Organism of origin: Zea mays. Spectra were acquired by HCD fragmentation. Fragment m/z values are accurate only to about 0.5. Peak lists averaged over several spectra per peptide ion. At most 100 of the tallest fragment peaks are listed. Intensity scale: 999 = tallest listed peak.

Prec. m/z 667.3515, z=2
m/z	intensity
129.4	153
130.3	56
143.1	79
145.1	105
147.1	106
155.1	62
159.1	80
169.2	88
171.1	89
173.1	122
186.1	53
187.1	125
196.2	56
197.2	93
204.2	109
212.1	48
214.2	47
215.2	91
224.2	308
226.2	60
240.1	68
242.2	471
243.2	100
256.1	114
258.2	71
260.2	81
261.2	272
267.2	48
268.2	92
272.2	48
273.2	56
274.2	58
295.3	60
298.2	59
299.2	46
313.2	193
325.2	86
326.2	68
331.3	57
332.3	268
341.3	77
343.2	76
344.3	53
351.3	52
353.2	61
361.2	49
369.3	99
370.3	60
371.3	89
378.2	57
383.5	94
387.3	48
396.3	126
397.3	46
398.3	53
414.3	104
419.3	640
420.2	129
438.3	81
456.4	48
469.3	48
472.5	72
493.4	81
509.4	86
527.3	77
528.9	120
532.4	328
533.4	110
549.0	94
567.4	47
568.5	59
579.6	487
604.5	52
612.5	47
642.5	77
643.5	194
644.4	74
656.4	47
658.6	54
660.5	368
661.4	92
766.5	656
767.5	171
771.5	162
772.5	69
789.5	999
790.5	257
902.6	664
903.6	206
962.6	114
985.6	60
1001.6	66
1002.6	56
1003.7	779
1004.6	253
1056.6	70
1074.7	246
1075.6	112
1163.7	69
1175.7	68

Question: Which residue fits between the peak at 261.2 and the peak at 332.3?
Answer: The gap comes to 71.1. The residue that fits is alanine (A), residue mass 71.0.

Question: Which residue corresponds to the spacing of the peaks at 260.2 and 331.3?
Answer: The gap amounts to 71.1; the matching residue is alanine (A) at residue mass 71.0.

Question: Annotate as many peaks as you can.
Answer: y1 +K (147.1), y2 +G (204.2), y3 +G (261.2), y4 +A (332.3), y5 +S (419.3), y6 +I (532.4), y7 +Q (660.5), y8 +E (789.5), y9 +L (902.6), y10 +T (1003.7), y11 +A (1074.7), y12 +T (1175.7), b2 +AS (159.1), b3 +T (260.2), b4 +A (331.3), b10 (1002.6), y2-18 (186.1), y2-17 (187.1), y7-18 (642.5), y7-17 (643.5), y12-18^2+ (579.6), b3-18 (242.2), b4-18 (313.2), b5-18 (414.3), b6-18 (527.3), b7-18 (656.4), y5 iso1 (420.2), y6 iso1 (533.4), y7-17 iso1 (644.4), y7 iso1 (661.4), y8 iso1 (790.5), y9 iso1 (903.6), y10 iso1 (1004.6), y11 iso1 (1075.6)

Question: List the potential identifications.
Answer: ASTATLEQISAGGK
Probability: 99%

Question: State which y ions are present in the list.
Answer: y1, y2, y3, y4, y5, y6, y7, y8, y9, y10, y11 and y12.

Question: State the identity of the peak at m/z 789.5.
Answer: That's y8 at m/z 789.5, in other words the last 8 residues (EQISAGGK), charge 1+.